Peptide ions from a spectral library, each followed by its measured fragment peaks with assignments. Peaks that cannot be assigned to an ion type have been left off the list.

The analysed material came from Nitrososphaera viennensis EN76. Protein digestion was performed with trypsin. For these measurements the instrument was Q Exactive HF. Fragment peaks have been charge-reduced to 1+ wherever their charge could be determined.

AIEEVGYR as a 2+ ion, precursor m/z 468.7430
752.356 <97> (y6)
734.345 <8> (y6-H2O)
623.312 <34> (y5)
605.303 <4> (y5-H2O)
494.271 <24> (y4)
477.243 <3> (y4-NH3)
395.203 <27> (y3)
378.176 <3> (y3-NH3)
314.170 <4> (b3)
259.092 <4> (internal EE)
243.133 <5> (internal IE)
241.081 <2> (internal EE-H2O)
221.091 <3> (internal GY)
215.139 <4> (internal IE-CO)
185.128 <31> (b2)
175.119 <14> (y1)
158.092 <4> (y1-NH3)
157.133 <100> (a2)
136.075 <11> (imm Y)
102.055 <6> (imm E)
86.097 <68> (imm L/I)
84.045 <6> (imm E-H2O)
72.081 <46> (imm V)
Confidence: 99%

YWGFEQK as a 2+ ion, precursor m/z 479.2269
794.383 <27> (y6)
777.357 <10> (y6-NH3)
608.303 <78> (y5)
591.277 <4> (y5-NH3)
551.283 <5> (y4)
520.218 <3> (internal WGFE)
462.197 <4> (internal GFEQ)
404.214 <7> (y3)
386.203 <11> (y3-H2O)
350.150 <9> (b2)
334.140 <6> (internal GFE)
322.155 <41> (a2)
277.116 <3> (internal FE)
275.171 <16> (y2)
258.145 <16> (y2-NH3)
258.108 <5> (internal EQ)
257.160 <10> (y2-H2O)
244.108 <3> (internal WG)
240.098 <5> (internal EQ-H2O)
205.097 <11> (internal GF)
177.102 <5> (internal GF-CO)
159.092 <15> (imm W)
147.113 <10> (y1)
136.076 <100> (imm Y)
130.086 <4> (y1-NH3)
129.102 <13> (y1-H2O)
120.081 <7> (imm F)
102.055 <5> (imm E)
101.071 <5> (imm Q)
84.081 <7> (imm K-NH3)
84.045 <4> (imm E-H2O)
Confidence: 99%

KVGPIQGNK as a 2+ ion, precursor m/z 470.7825
940.557 <57> (prec)
812.462 <21> (y8)
713.392 <56> (y7)
656.372 <8> (y6)
446.236 <6> (y4)
318.176 <10> (y3)
228.170 <5> (b2)
211.144 <4> (b2-NH3)
200.174 <4> (a2)
147.113 <9> (y1)
129.102 <100> (y1-H2O)
101.108 <9> (a1)
86.097 <4> (imm L/I)
84.081 <69> (imm K-NH3)
70.066 <12> (imm P)
Confidence: 99%